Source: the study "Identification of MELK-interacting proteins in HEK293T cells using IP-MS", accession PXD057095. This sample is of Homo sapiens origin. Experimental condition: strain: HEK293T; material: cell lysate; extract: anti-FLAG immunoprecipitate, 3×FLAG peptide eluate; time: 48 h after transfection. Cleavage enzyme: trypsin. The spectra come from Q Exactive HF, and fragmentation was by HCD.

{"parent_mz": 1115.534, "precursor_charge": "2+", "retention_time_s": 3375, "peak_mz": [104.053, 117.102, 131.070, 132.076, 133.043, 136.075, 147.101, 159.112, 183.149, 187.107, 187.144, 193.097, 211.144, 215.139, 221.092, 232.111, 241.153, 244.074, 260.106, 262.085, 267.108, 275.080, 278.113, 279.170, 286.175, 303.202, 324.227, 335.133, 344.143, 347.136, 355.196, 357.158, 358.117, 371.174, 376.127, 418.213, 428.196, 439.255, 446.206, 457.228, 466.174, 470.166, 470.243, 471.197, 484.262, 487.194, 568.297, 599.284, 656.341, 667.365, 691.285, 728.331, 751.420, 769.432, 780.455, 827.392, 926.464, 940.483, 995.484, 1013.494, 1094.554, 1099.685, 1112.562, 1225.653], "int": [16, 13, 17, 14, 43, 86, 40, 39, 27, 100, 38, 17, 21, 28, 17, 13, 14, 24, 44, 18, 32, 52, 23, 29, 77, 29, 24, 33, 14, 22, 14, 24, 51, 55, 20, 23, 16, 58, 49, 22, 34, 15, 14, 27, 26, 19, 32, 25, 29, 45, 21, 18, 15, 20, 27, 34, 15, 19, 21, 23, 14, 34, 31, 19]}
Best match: SVVC[Carbamidomethyl]PILDEVIMGYNC[Carbamidomethyl]TIF (99%)
Calculated mass: 2229.0520 Da | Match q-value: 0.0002 | Protein match: Kinesin-like protein KIF11 (KIF11, P52732) | Residues: 84-102 | Species: Homo sapiens | Neutral mass: 2229.053 Da | Termini: one end was not made by the enzyme
Peak annotations: 187.107 is b2 | 136.075 is imm. Y | 286.175 is b3 | 439.255 is internal PILD | 371.174 is internal C[Carbamidomethyl]PI | 358.117 is internal NC[Carbamidomethyl]T-H2O | 446.206 is b4 | 667.365 is internal PILDEV | 133.043 is imm. C(cam) | 159.112 is a2 | 466.174 is internal MGYN | 335.133 is internal GYN | 568.297 is internal PILDE | 1112.562 is b10 | 279.170 is y2 | 656.341 is b6 | 484.262 is internal C[Carbamidomethyl]PIL | 324.227 is internal PIL | 357.158 is internal VC[Carbamidomethyl]P | 418.213 is a4 | 1013.494 is b9 | 457.228 is internal LDEV | 995.484 is b9-H2O | 769.432 is b7 | 376.127 is internal NC[Carbamidomethyl]T | 1225.653 is b11 | 104.053 is imm. M | 428.196 is b4-H2O | 751.420 is b7-H2O | 470.243 is internal VC[Carbamidomethyl]PI | 1094.554 is b10-H2O | 344.143 is internal DEV